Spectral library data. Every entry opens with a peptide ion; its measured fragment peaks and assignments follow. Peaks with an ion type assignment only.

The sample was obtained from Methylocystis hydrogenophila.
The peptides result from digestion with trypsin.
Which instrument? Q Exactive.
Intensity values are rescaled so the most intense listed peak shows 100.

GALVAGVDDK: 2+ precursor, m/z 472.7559
72.0815 18 imm(V)
84.0813 8 imm(K-NH3)
86.0971 100 imm(L/I)
101.0715 9 a(2)
129.0660 6 b(2)
129.1023 13 y(1)-H2O
130.0863 5 y(1)-NH3
143.1176 2 int VA-CO
147.1129 10 y(1)
157.0971 2 int GV
171.1127 3 int VA
185.1294 2 int AL
185.1651 17 int LV-CO
213.1599 7 int LV
228.1348 5 int VAG
242.1499 45 b(3)
262.1396 22 y(2)
313.2239 5 a(4)
341.2204 5 b(4)
343.1602 1 int AGVD
377.1660 11 y(3)
476.2348 4 y(4)
533.2574 22 y(5)
604.2939 59 y(6)
703.3617 27 y(7)
816.4427 4 y(8)
Confidence: 99%

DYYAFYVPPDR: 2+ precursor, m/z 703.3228
120.0811 24 imm(F)
136.0758 60 imm(Y)
175.1189 31 y(1)
197.1285 5 int VP
207.1130 7 int YA-CO
219.1132 4 int AF
235.1065 8 int YA
251.1024 45 a(2)
279.0975 38 b(2)
290.1458 4 y(2)
311.1390 5 int FY
382.1751 9 int YAF
387.2003 5 y(3)
398.1703 4 int YYA
442.1608 34 b(3)
466.2416 9 y(4)-H2O
467.2268 14 y(4)-NH3
484.2515 100 y(4)
513.1977 19 b(4)
583.3201 33 y(5)
660.2674 7 b(5)
746.3833 52 y(6)
823.3286 4 b(6)
893.4503 49 y(7)
964.4893 35 y(8)
1127.5535 13 y(9)
Confidence: 99%

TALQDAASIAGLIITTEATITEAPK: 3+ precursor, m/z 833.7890
173.0922 18 b(2)
197.1283 5 int IT-H2O
199.1808 6 int LI-CO
215.1396 8 int IT
227.1753 5 int LI
242.1499 16 int LQ
244.1656 24 y(2)
286.1765 8 b(3)
302.1346 5 int TEA
315.2028 15 y(3)
357.1765 8 int LQD
414.2327 6 b(4)
444.2451 8 y(4)
529.2645 9 b(5)
545.2938 23 y(5)
600.3014 7 b(6)
653.3293 5 b(7)-H2O
658.3805 9 y(6)
671.3323 10 b(7)
740.3527 9 b(8)-H2O
758.3640 9 b(8)
759.4297 17 y(7)
830.4620 40 y(8)
853.4385 14 b(9)-H2O
871.4547 10 b(9)
924.4752 6 b(10)-H2O
942.4957 11 b(10)
959.5046 100 y(9)
981.4976 22 b(11)-H2O
999.5120 40 b(11)
1060.5529 60 y(10)
1094.5876 15 b(12)-H2O
1112.5911 22 b(12)
1143.5916 5 y(11)-H2O
1161.6000 43 y(11)
1225.6787 6 b(13)
1274.6848 31 y(12)
1387.7607 7 y(13)
Confidence: 99%

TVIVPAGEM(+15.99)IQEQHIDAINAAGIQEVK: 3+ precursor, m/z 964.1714
201.1236 95 b(2)
213.1599 6 int VI
314.2076 98 b(3)
385.2808 9 a(4)
413.2758 15 b(4)
503.2826 9 y(4)
615.2806 5 int PAGEM(+15.99)I
673.3890 11 y(6)
815.4648 7 y(8)
859.7773 6 y(24)^3
929.5051 20 y(9)
1042.5874 6 y(10)
1113.6272 11 y(11)
1123.5710 5 y(21)-CH4SO^2
1155.5754 6 y(21)^2
1156.0791 11 y(21)^2 13C
1191.0958 7 y(22)^2
1207.6232 47 y(23)-CH4SO^2
1228.6526 20 y(12)
1231.1178 10 y(23)-NH3^2
1239.6278 100 y(23)^2
1289.1620 9 y(24)^2
1341.7377 8 y(13)
1345.6967 7 y(25)^2
1478.8032 8 y(14)
Confidence: 99%